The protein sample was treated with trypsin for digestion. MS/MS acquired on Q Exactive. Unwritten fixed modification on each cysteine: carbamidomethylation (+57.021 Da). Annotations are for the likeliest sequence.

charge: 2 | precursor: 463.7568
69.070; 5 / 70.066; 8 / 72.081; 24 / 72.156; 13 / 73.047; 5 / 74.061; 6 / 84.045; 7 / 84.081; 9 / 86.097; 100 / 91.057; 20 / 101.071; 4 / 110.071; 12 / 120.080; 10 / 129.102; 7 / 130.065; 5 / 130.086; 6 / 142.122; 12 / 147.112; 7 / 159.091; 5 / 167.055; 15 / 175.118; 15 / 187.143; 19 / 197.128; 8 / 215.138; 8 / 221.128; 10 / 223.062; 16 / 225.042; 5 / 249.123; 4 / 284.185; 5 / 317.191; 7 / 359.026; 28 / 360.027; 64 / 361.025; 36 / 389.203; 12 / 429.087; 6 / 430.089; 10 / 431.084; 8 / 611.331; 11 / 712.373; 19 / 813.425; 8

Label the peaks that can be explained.
y1 +R (175.118) | y3 +AA (317.191) | y5 +FF (611.331) | y6 +T (712.373) | y7 +T (813.425) | b2 +IT (215.138) | b2-H2O (197.128) | a2 (187.143) | Imm-T (74.061) | Imm-L/I (86.097) | Imm-F (120.080)

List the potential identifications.
ITTFFAAR
Confidence: firm

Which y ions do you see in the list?
y1, y3, y5, y6 and y7.

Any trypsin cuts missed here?
Missed cleavages: none.

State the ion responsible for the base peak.
m/z 86.097 represents Imm-L/I, namely the immonium ion of leucine or isoleucine.